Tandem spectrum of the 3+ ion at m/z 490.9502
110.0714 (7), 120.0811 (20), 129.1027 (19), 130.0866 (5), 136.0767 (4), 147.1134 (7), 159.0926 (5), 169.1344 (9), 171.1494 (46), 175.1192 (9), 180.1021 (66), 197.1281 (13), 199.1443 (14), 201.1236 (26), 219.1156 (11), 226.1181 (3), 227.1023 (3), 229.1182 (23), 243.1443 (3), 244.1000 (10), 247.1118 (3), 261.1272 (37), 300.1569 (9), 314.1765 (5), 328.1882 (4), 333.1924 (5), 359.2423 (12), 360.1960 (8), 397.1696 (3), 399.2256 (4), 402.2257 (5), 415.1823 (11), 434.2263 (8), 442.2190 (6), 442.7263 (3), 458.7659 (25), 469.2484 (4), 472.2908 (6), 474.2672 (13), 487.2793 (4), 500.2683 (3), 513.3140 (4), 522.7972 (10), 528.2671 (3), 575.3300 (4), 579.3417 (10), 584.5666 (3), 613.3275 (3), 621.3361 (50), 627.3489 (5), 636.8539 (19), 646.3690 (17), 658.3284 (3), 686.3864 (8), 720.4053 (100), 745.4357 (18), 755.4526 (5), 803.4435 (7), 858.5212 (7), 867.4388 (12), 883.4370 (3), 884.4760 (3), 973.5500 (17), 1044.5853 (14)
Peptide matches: {"VVDLADIVANKWK": "99%"}
PTMs: none; Calculated monoisotopic mass: 1469.8242 Da; Mass error: +3.1 ppm; Backbone bonds with an ion: 11 of 12; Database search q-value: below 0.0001; Stretches of unproven order: N10-K11
Assignments: 147.1134 = y1; 333.1924 = y2; 575.3300 = y4; 646.3690 = y5; 745.4357 = y6; 858.5212 = y7; 973.5500 = y8; 487.2793 = y8(2+); 1044.5853 = y9; 522.7972 = y9(2+); 579.3417 = y10(2+); 636.8539 = y11(2+); 686.3864 = y12(2+); 199.1443 = b2; 314.1765 = b3; 613.3275 = b6; 129.1027 = y1-H2O; 130.0866 = y1-NH3; 171.1494 = a2; 300.1569 = internal DLA; 328.1882 = internal VDL; 399.2256 = internal VDLA; 415.1823 = internal DLAD; 159.0926 = Imm-W
Likely interfering peptide: LM[Oxidation]VFDLAR (2+, m/z 490.77): 175.1192 = y1; 261.1272 = b2; 359.2423 = y3; 360.1960 = b3; 474.2672 = y4; 621.3361 = y5; 720.4053 = y6; 867.4388 = y7

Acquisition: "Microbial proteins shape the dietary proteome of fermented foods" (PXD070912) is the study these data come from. Sample conditions: material: tempeh; extract: SDS lysate, S-Trap tryptic peptides. Enzyme used for proteolysis: trypsin. The spectra come from Orbitrap Exploris 480, and fragmentation was by HCD.